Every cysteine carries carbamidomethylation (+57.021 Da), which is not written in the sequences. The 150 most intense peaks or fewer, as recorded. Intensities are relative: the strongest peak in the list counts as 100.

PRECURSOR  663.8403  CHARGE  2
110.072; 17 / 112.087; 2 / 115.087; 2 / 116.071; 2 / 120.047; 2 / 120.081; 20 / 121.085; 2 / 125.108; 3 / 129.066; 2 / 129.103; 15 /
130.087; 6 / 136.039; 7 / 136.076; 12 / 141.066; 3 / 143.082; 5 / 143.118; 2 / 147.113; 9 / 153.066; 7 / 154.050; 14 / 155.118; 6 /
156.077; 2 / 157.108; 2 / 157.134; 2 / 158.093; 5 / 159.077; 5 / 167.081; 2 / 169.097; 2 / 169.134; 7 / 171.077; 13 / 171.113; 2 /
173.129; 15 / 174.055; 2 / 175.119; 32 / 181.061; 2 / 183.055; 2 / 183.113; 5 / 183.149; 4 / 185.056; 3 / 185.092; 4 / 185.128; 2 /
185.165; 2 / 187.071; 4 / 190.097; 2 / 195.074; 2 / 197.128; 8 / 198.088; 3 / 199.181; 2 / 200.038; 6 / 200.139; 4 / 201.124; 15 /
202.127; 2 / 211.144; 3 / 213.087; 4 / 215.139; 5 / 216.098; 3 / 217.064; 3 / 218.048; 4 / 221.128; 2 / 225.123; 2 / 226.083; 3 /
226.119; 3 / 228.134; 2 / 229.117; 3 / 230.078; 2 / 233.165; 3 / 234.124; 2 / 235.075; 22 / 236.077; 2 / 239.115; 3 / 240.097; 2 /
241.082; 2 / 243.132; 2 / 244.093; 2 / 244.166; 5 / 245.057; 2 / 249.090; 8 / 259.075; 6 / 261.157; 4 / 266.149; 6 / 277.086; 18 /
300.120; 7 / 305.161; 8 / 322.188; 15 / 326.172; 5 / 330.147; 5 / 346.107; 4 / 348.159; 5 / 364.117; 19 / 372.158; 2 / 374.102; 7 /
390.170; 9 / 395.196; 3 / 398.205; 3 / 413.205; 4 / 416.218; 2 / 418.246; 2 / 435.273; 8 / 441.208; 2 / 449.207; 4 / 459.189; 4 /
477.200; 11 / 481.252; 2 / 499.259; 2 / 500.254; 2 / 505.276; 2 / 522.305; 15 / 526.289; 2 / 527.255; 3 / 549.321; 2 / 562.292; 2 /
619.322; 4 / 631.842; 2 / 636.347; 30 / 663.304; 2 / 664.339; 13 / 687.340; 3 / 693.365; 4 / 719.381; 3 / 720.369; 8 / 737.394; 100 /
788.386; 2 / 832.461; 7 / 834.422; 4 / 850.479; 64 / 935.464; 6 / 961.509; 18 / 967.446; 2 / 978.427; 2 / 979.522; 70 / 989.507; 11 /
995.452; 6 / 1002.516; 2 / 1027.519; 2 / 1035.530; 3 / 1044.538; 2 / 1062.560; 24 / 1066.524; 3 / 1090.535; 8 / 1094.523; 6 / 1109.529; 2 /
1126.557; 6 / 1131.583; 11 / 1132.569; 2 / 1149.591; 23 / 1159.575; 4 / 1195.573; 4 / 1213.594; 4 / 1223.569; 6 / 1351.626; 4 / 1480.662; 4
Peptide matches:
- LSM[+15.9949]ELTNSLFR | high, 99%
Modified residues: oxidation on M3
Monoisotopic mass: 1325.6649 Da
Mass error: +0.8 ppm
Backbone bonds with an ion: 10 of 10
Measured neutral mass: 1325.666 Da
Stretches of unproven order: none
Fragment ions: 112.087 = Imm-R-NH3 | 120.081 = Imm-F | 121.085 = Imm-F 13C | 157.108 = y1-H2O | 158.093 = y1-NH3 | 173.129 = a2 | 175.119 = y1 | 183.113 = b2-H2O | 197.128 = LT-H2O internal | 198.088 = TN-H2O internal | 201.124 = b2 | 202.127 = b2 13C | 215.139 = LT internal | 216.098 = TN internal | 217.064 = SM[+15.9949]-H2O internal | 225.123 = EL-H2O internal | 235.075 = SM[+15.9949] internal | 236.077 = SM[+15.9949] internal 13C | 243.132 = EL internal | 249.090 = M[+15.9949]E-CO internal | 259.075 = M[+15.9949]E-H2O internal | 277.086 = M[+15.9949]E internal | 305.161 = y2-NH3 | 322.188 = y2 | 330.147 = b3-H2O | 346.107 = SM[+15.9949]E-H2O internal | 348.159 = b3 | 364.117 = SM[+15.9949]E internal | 372.158 = M[+15.9949]EL-H2O internal | 390.170 = M[+15.9949]EL internal | 413.205 = b4-CH4SO | 418.246 = y3-NH3 | 435.273 = y3 | 449.207 = a4 | 459.189 = b4-H2O | 477.200 = b4 | 505.276 = y4-NH3 | 522.305 = y4 | 526.289 = b5-CH4SO | 619.322 = y5-NH3 | 631.842 = parent-CH4SO++ | 636.347 = y5 | 719.381 = y6-H2O | 720.369 = y6-NH3 | 737.394 = y6 | 832.461 = y7-H2O | 850.479 = y7 | 961.509 = y8-H2O | 979.522 = y8 | 1062.560 = y9-CH4SO | 1109.529 = y9-NH3 | 1126.557 = y9 | 1149.591 = y10-CH4SO | 1195.573 = y10-H2O | 1213.594 = y10

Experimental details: The study's record names Spodoptera frugiperda and Trichoplusia ni. The sample: strain: Sf21; material: cells; extract: tryptic peptides, high pH reversed-phase prefractionated; method: MaxQuant Andromeda peak list, HCD FTMS. The proteins had been digested by trypsin. Fragments with a clear isotope pattern were recalculated as singly charged ions.